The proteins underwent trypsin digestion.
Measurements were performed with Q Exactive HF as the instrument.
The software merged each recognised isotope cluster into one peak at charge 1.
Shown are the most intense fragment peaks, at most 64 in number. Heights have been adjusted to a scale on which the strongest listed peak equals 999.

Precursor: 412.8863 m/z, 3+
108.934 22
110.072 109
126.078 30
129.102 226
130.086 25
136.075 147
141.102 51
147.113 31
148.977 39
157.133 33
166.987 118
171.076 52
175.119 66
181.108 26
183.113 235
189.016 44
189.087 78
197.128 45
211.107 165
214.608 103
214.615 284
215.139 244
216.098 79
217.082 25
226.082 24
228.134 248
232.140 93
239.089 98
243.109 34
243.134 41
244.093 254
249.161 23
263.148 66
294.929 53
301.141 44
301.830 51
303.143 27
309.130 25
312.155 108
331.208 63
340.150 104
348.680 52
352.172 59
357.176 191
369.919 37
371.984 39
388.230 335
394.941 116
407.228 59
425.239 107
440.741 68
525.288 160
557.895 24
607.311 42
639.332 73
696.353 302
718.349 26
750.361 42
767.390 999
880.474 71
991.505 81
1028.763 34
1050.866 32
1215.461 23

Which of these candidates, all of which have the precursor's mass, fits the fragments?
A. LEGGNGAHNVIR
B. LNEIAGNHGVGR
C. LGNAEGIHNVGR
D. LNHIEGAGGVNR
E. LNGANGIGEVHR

Answer: B
The matched b and y ions number 5 for A, 14 for B, 3 for C, 4 for D and 2 for E.

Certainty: 99%
Ions assigned:
767.390: y8
388.230: y4
696.353: y7
244.093: internal NE
228.134: b2
215.139: internal EI-CO
357.176: b3
211.107: b2-NH3
525.288: y5
110.072: immonium H
340.150: b3-NH3
232.140: y2
991.505: y10-H2O
216.098: internal NE-CO
639.332: y6
880.474: y9
440.741: y9(2+)
175.119: y1
263.148: y5(2+)
331.208: y3
348.680: y7(2+)
750.361: y8-NH3
243.134: internal EI
243.109: internal AGN
309.130: internal GNH
226.082: internal NE-H2O